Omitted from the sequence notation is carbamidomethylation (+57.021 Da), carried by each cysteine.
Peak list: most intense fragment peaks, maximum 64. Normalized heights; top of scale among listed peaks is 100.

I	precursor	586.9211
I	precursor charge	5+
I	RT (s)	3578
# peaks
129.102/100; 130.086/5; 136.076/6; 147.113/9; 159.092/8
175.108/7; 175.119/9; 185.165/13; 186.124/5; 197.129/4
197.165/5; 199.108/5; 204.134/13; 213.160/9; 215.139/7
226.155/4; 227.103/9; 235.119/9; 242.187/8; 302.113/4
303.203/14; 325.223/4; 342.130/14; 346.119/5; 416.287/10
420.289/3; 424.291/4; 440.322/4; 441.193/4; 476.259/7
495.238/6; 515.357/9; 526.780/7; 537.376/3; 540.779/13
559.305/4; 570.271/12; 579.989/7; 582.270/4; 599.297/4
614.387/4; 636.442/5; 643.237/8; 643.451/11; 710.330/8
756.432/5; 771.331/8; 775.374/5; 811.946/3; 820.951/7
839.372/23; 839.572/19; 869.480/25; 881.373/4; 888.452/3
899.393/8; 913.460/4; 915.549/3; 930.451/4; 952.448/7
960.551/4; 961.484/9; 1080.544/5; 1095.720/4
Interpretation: IKPHLM(+15.99)SQELPEDWDKQPVKVLVGK - 99%
Elemental formula: C133H216N34O38S; Matched intensity: 64%; Backbone bonds with an ion: 14 of 24; Source protein: Protein disulfide-isomerase (P4HB, P07237); Protein positions: 351-375; Taxon: Homo sapiens; Measured neutral mass: 2929.569 Da
Explained peaks: [(129.10, "y1-H2O"), (130.09, "y1-NH3"), (147.11, "y1"), (159.09, "Imm-W"), (186.12, "y2-H2O"), (204.13, "y2"), (242.19, "b2"), (303.20, "y3"), (325.22, "internal-PVK"), (342.13, "internal-PED"), (416.29, "y4"), (420.29, "y8(2+)"), (424.29, "internal-PVKV"), (440.32, "internal-VKVL"), (476.26, "b8(2+)"), (495.24, "internal-PHLM(+15.99)"), (515.36, "y5"), (537.38, "internal-PVKVL"), (540.78, "b9(2+)"), (579.99, "y15(3+)"), (582.27, "internal-PHLM(+15.99)S"), (636.44, "internal-PVKVLV"), (643.24, "internal-PEDWD"), (643.45, "y6"), (710.33, "internal-PHLM(+15.99)SQ"), (756.43, "y13(2+)"), (771.33, "internal-PEDWDK"), (811.95, "y14-H2O(2+)"), (820.95, "y14(2+)"), (839.57, "y8"), (869.48, "y15(2+)"), (1080.54, "b9"), (1095.72, "y10")]

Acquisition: Sample from Homo sapiens. Experimental condition: clinical group: histologically normal; time: fetal; material: liver; extract: basic reversed-phase peptide fractionation; method: basic reversed-phase fractionation, LTQ Orbitrap Elite; fraction: 01. The digest was prepared with trypsin. Fragmentation technique: HCD.